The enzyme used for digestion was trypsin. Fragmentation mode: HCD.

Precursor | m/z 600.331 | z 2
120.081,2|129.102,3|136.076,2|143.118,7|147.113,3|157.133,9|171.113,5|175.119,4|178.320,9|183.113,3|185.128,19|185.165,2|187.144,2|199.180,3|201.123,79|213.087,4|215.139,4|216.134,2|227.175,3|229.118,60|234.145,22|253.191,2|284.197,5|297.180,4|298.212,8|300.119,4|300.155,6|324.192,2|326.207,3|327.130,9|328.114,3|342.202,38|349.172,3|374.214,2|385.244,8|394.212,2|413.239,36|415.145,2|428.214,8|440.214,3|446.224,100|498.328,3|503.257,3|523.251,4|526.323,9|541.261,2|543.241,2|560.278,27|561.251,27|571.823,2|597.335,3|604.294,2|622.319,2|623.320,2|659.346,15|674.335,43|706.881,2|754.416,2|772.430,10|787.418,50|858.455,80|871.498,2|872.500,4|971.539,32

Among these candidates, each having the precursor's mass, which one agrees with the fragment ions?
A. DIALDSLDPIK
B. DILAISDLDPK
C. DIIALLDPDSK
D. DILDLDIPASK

Which one? C, DIIALLDPDSK. Matched b and y ions: 7 for A, 10 for B, 14 for C and 6 for D.

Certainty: 99%
Fragment matches: y1 147.11, y2 234.15, y3 349.17, y4 446.22, y5 561.25, y6 674.34, y7 787.42, y7++ 394.21, y8 858.46, y9 971.54, b2 229.12, b3 342.20, b4 413.24, b5 526.32, y1-H2O 129.10, y2-H2O 216.13, y4-H2O 428.21, y5-H2O 543.24, b3-H2O 324.19, a2 201.12, a4 385.24, a5 498.33, IA-CO internal 157.13, IA internal 185.13, II-CO internal 199.18, DP internal 213.09, II internal 227.18, IIA internal 298.21, PDS internal 300.12, DPD internal 328.11, DPDS internal 415.15